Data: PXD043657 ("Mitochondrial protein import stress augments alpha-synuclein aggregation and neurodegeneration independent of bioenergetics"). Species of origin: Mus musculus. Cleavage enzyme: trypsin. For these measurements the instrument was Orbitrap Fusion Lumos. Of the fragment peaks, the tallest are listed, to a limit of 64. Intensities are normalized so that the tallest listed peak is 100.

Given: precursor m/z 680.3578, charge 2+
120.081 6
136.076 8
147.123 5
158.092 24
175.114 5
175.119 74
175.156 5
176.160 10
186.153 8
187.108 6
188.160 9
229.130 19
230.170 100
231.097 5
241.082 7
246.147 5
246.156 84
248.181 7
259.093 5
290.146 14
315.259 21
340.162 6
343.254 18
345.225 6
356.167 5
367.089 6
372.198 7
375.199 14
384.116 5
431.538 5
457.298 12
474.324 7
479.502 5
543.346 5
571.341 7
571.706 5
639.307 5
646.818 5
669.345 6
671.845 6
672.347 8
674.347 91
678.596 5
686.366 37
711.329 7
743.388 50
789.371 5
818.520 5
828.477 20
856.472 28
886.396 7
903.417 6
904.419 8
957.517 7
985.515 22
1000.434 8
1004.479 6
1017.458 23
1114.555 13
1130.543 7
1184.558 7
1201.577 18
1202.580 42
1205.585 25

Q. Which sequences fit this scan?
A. {"[TMT6plex]-LNNDGLEEAR": "firm, 99%"}

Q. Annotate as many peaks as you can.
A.
- 158.092: y1-NH3
- 175.119: y1
- 229.130: y2-NH3
- 230.170: whole tag
- 231.097: int EE-CO
- 241.082: int EE-H2O
- 246.156: y2
- 259.093: int EE
- 315.259: a1
- 343.254: b1
- 375.199: y3
- 457.298: b2
- 543.346: a3
- 571.341: b3
- 669.345: b4-NH3
- 671.845: precursor-NH3++
- 672.347: precursor-NH3++ isotope
- 674.347: y6
- 686.366: b4
- 743.388: b5
- 789.371: y7
- 828.477: a6
- 856.472: b6
- 886.396: y8-NH3
- 903.417: y8
- 957.517: a7
- 985.515: b7
- 1000.434: y9-NH3
- 1017.458: y9
- 1114.555: b8

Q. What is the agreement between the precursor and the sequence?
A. The computed m/z is 680.3569; the error is therefore +1.3 ppm.